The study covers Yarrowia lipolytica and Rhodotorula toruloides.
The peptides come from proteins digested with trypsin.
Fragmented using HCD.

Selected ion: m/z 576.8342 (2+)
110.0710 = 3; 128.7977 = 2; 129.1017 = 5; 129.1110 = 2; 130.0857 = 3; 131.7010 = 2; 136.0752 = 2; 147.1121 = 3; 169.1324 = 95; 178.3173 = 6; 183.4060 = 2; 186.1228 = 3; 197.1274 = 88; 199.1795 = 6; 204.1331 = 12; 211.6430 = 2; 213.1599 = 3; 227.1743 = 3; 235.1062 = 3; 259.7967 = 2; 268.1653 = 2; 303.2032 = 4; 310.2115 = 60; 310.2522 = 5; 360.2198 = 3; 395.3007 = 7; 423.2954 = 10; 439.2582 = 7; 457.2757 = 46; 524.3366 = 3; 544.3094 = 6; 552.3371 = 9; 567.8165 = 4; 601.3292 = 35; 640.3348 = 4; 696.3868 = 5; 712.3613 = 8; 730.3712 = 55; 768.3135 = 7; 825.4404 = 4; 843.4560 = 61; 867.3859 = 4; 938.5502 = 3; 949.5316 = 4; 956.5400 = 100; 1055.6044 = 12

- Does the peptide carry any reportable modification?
  None to report.

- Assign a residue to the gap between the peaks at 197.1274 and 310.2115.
  Delta = 113.0841; match: leucine or isoleucine (L/I) (residue mass 113.0841).

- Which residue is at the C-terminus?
  The residue is lysine (K).

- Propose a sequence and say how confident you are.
  PVLLEGSPGVGK
Chance of being right: 99%

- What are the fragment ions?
  147.1121 (y1), 204.1331 (y2), 303.2032 (y3), 360.2198 (y4), 457.2757 (y5), 544.3094 (y6), 601.3292 (y7), 730.3712 (y8), 843.4560 (y9), 956.5400 (y10), 1055.6044 (y11), 197.1274 (b2), 310.2115 (b3), 423.2954 (b4), 552.3371 (b5), 696.3868 (b7), 949.5316 (b10), 129.1017 (y1-H2O), 130.0857 (y1-NH3), 186.1228 (y2-H2O), 712.3613 (y8-H2O), 825.4404 (y9-H2O), 169.1324 (a2), 395.3007 (a4), 199.1795 (internal LL-CO), 213.1599 (internal VL), 227.1743 (internal LL)

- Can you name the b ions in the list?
  b2, b3, b4, b5, b7 and b10.